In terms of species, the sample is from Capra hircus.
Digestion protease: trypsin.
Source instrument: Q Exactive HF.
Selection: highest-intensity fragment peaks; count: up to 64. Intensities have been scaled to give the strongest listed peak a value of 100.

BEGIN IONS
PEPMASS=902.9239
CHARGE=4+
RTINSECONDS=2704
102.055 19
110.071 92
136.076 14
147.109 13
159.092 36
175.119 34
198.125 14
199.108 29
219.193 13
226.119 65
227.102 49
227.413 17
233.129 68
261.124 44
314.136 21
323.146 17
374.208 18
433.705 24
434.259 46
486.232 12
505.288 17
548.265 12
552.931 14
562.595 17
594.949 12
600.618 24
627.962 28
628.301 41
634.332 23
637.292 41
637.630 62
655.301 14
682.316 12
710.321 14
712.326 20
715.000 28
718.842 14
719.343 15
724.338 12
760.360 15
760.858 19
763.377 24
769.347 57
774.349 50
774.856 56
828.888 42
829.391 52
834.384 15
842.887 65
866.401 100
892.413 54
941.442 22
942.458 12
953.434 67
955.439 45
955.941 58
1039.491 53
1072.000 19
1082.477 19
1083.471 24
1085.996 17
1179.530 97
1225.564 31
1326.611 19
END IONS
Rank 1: [+304.2054]-EAEEEFWHGQHPQPYIFPESPGGTSYER (99%)
Modified residues: an iTRAQ 8-plex tag on the N-terminus; Calculated monoisotopic mass: 3607.6587 Da; Mass error: +2.1 ppm; Neutral mass: 3607.666 Da; Order not fixed by the main ion series: H8-G9, P12-Q13, P14-I16, T24-E27
Fragment assignments: [(102.055, "imm(E)"), (110.071, "imm(H)"), (136.076, "imm(Y)"), (159.092, "imm(W)"), (175.119, "y1"), (198.125, "int PQ-CO"), (199.108, "int PE-CO"), (226.119, "int PQ"), (227.102, "int PE"), (233.129, "int PY-CO"), (261.124, "int PY"), (314.136, "int PES"), (323.146, "int HGQ"), (374.208, "int PYI"), (433.705, "y8^2"), (434.259, "b1"), (486.232, "int PQPY"), (505.288, "b2"), (634.332, "b3"), (637.292, "b13^3"), (637.630, "b13^3+i"), (655.301, "y5"), (710.321, "b9^2"), (712.326, "y6"), (763.377, "b4"), (769.347, "y7"), (774.349, "b10^2"), (774.856, "b10^2+i"), (834.384, "b11-NH3^2"), (842.887, "b11^2"), (866.401, "y8"), (892.413, "b5"), (953.434, "y9"), (955.439, "b13^2"), (955.941, "b13^2+i"), (1039.491, "b6"), (1082.477, "y10"), (1083.471, "y10+i"), (1179.530, "y11"), (1225.564, "b7"), (1326.611, "y12")]